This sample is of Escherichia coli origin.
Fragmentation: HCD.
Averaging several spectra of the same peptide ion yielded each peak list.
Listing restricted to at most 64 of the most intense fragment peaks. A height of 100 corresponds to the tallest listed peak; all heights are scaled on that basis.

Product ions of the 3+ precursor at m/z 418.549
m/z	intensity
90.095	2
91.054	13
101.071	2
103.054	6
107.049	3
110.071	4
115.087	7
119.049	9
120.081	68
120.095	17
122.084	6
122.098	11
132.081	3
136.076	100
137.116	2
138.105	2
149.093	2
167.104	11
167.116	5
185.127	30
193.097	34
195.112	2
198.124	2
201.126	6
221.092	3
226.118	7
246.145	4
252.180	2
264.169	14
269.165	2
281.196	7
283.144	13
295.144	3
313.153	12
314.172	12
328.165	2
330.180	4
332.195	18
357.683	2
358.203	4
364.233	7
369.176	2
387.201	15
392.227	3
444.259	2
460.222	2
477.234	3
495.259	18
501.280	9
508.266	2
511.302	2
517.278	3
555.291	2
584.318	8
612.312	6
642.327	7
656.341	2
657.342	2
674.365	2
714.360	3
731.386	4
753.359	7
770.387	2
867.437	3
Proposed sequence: GYR(+10.01)PQFYFR(+10.01), 99%
PTMs: a heavy SILAC label on R3 and a heavy SILAC label on R9
Intensity explained: 66%
Cleavages seen: 7 of 8
Marked peaks: 185.127 is y1, 332.195 is y2, 495.259 is y3, 642.327 is y4, 770.387 is y5, 867.437 is y6, 517.278 is y7^2, 221.092 is b2, 387.201 is b3, 612.312 is b5, 167.116 is y1-H2O, 313.153 is y4-NH3^2, 753.359 is y5-NH3, 193.097 is a2, 584.318 is a5, 198.124 is internal PQ-CO, 226.118 is internal PQ, 264.169 is internal R(+10.01)P, 330.180 is internal YR(+10.01), 392.227 is internal R(+10.01)PQ, 555.291 is internal YR(+10.01)PQ, 101.071 is Q immonium, 120.081 is F immonium, 136.076 is Y immonium